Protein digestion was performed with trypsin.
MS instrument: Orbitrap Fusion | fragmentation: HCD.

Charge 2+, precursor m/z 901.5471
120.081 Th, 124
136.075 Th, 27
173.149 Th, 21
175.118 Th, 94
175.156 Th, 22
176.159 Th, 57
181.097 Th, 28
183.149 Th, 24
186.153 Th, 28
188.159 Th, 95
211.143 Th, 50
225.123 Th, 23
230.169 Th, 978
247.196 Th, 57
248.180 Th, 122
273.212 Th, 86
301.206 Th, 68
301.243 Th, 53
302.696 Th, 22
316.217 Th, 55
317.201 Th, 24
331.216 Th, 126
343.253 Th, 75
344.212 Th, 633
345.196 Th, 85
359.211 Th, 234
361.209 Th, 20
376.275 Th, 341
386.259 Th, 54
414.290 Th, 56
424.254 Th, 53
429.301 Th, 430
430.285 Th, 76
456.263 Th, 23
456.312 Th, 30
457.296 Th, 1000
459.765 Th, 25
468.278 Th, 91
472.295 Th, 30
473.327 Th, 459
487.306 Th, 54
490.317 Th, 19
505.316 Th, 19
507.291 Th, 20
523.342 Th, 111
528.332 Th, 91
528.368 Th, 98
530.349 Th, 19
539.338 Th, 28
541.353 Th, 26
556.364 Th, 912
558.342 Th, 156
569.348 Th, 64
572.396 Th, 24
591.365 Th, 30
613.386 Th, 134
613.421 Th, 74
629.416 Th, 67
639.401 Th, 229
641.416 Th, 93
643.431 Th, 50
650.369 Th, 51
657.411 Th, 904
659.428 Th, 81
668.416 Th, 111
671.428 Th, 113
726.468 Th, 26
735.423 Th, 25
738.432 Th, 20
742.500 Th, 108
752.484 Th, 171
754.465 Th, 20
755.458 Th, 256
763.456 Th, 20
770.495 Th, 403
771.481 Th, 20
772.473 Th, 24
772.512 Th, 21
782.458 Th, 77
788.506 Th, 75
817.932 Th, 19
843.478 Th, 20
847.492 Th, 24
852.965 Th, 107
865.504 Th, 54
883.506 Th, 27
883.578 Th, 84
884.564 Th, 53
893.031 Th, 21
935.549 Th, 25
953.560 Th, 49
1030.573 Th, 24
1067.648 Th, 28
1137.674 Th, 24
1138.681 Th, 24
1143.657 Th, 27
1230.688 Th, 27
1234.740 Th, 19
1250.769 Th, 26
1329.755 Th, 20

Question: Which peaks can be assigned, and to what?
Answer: 376.275: y1, 473.327: y2, 572.396: y3, 659.428: y4, 772.512: y5, 359.211: b1, 456.263: b2, 569.348: b3, 668.416: b4, 782.458: b5, 883.506: b6, 1030.573: b7, 1143.657: b8, 1230.688: b9, 1329.755: b10, 641.416: y4-H2O, 331.216: a1, 541.353: a3, 754.465: a5, 893.031: precursor-NH3(2+), 120.081: Imm-F, 230.169: tag ion

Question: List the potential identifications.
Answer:
  (+229.16)-EPLVNTFISVPK(+229.16) (99%)

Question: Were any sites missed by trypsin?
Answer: None.

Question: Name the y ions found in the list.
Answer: y1, y2, y3, y4 and y5.